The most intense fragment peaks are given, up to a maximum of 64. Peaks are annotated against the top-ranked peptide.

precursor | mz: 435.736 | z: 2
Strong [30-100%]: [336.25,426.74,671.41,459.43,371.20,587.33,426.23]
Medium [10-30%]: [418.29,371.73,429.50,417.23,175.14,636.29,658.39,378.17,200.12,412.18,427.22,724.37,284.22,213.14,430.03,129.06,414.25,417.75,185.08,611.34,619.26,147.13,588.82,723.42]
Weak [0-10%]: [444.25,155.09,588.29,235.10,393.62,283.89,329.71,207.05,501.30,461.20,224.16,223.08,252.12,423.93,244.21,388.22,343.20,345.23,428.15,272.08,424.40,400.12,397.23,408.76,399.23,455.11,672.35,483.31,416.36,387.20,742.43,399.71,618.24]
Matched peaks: 147.13 = y1 +K; 388.22 = y3 +QL; 459.43 = y4 +A; 587.33 = y5 +Q; 658.39 = y6 +A; 329.71 = y6(2+); 213.14 = b2 +DP; 284.22 = b3 +A; 412.18 = b4 +Q; 483.31 = b5 +A; 611.34 = b6 +Q; 724.37 = b7 +L; 129.06 = y1-H2O; 371.20 = y3-NH3; 185.08 = a2; 426.74 = precursor-H2O(2+); 588.29 = y5+i
Possible peptides: {"DPAQAQLK": "99%"}
Modified residues: none
Chemical formula: C37H63N11O13
Explained intensity: 35%
Protein's organism: Prymnesium parvum
Neutral mass: 869.457 Da
Order taken from the database: D1-P2

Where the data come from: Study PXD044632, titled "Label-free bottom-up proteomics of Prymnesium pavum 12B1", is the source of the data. Organism: Prymnesium parvum. Sample conditions: strain: 12B1; material: lyophilized cell pellet; extract: tryptic peptides (urea/SDS lysate). Proteins were subjected to digestion with trypsin. Spectra were acquired by CID fragmentation; the instrument was Orbitrap Fusion. The fragment scans are low resolution (about ±0.5 m/z).